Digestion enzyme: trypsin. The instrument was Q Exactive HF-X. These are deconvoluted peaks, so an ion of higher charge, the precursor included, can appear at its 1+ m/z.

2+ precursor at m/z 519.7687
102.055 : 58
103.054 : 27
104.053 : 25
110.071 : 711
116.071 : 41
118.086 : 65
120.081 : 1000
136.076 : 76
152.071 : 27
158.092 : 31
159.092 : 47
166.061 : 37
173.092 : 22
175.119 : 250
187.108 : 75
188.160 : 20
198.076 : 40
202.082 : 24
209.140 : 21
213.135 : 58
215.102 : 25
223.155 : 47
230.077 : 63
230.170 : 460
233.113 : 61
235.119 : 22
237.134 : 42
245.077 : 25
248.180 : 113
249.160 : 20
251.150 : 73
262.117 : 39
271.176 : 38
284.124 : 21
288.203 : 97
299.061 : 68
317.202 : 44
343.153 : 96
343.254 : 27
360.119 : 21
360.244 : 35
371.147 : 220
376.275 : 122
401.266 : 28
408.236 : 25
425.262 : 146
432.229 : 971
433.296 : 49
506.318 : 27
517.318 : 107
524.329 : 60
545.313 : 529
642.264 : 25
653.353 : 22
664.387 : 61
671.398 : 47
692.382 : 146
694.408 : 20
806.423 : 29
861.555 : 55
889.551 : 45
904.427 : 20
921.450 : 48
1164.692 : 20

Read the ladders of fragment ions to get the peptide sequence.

The neutral mass is 1037.523 Da for the 2+ precursor at m/z 519.7687.

b series (read from the N-terminus; start 1.007, a proton):
b1 317.202: +316.195 = S with the terminal +229.16
b2 432.229: +115.027 = D
b3 545.313: +113.084 = L/I
b4 692.382: +147.069 = F
b5 806.423: +114.041 = N
b6 921.450: +115.027 = D
Step from the last b ion to MH+ less water: 99.07 = V

(+229.16)-SDIFNDV, calculated mass 1037.523 Da, is the peptide that was matched. The ladders do not distinguish L from I.

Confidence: highly likely
Identified fragments:
- 118.086: y1
- 233.113: y2
- 317.202: b1
- 432.229: b2
- 545.313: b3
- 692.382: b4
- 806.423: b5
- 921.450: b6
- 215.102: y2-H2O
- 904.427: b6-NH3
- 517.318: a3
- 664.387: a4
- 202.082: int(ND-CO)
- 230.077: int(ND)
- 262.117: int(FN)
- 120.081: imm(F)
- 230.170: cleaved tag